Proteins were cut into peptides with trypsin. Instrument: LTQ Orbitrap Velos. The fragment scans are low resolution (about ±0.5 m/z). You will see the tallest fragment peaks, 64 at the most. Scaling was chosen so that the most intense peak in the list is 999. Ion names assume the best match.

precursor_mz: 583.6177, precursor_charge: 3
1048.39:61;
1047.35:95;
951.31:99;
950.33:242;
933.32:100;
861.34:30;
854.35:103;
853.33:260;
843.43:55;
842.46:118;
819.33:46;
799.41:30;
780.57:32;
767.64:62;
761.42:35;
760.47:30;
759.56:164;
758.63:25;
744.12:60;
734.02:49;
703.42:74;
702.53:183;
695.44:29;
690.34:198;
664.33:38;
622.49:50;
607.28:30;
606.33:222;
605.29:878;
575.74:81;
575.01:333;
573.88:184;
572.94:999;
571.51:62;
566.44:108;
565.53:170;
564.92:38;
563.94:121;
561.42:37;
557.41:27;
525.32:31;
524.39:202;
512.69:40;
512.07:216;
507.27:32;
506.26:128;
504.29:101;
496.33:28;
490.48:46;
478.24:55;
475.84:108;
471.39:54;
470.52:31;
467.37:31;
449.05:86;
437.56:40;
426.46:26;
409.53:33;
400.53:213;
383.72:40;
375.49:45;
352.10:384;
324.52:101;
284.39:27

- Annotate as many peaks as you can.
    496.33 y4
  853.33 y7
  950.33 y8
  475.84 y8++
  1047.35 y9
  524.39 y9++
  572.94 y10++
  622.49 y11++
  506.26 b4
  605.29 b5
  352.10 b6++
  799.41 b7
  400.53 b7++
  449.05 b8++
  563.94 y10-H2O++
  507.27 b4 13C
  606.33 b5 13C
  854.35 y7 13C
  951.31 y8 13C
  1048.39 y9 13C

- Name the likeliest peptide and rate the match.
  RSFDVPPPPMEPDHK
Probability: 99%
Other contenders: nothing close

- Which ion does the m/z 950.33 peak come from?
  m/z 950.33 is y8: the last 8 residues (PPMEPDHK), charge 1+.

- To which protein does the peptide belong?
  Phosphoglycerate mutase (BEMITA_LOCUS7325, A0A7S5HG58), residues 117 to 131.

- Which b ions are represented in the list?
  b4, b5, b6, b7 and b8.